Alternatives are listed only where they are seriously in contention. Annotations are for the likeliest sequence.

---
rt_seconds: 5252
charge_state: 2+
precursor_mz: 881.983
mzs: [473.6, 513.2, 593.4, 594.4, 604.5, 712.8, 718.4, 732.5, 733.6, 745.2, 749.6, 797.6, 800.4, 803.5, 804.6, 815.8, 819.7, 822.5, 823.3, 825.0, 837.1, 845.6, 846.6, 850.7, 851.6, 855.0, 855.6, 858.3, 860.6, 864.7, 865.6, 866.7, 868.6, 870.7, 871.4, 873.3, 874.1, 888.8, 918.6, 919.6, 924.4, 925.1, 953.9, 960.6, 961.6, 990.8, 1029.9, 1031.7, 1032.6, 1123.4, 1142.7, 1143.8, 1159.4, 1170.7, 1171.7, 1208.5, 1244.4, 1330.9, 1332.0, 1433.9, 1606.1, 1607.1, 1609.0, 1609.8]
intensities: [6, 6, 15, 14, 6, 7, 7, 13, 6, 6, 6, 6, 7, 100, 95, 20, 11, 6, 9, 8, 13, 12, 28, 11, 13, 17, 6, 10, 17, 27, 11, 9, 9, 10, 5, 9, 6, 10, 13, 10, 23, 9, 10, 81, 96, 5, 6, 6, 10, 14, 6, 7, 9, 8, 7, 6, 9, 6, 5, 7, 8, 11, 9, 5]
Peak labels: 593.4 (y(3)), 604.5 (b(3)), 732.5 (b(4)), 733.6 (b(4) isotope), 803.5 (y(5)), 845.6 (b(5)), 873.3 (precursor-H2O 2+), 918.6 (y(6)), 960.6 (b(6)), 1031.7 (y(7)), 1170.7 (b(8)), 1171.7 (b(8) isotope), 1330.9 (b(9)), 1332.0 (b(9) isotope)
Proposed peptide: (tmt)-TIC(cam)QLDPIC(cam)GK(tmt)
Estimated confidence: high, 99%
Chemical formula: C70[13C]8H133N17[15N]2O22S2
Calculated mass: 1761.9523 Da
Protein: Fibrillin-1 (Fbn1, Q61554)
Position in protein: 890-900
Observed mass: 1761.951 Da
Termini: one end was not made by the enzyme

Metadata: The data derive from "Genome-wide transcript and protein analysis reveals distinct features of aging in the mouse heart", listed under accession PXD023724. Species: Mus musculus. Conditions of this sample: strain: Diversity Outbred; material: heart; mixed in run: 10 mice of ages 6, 12 and 18 months, both sexes. Cleaved with trypsin. How were the spectra acquired? On Orbitrap Fusion, using CID. The fragment scans are low resolution (about ±0.5 m/z).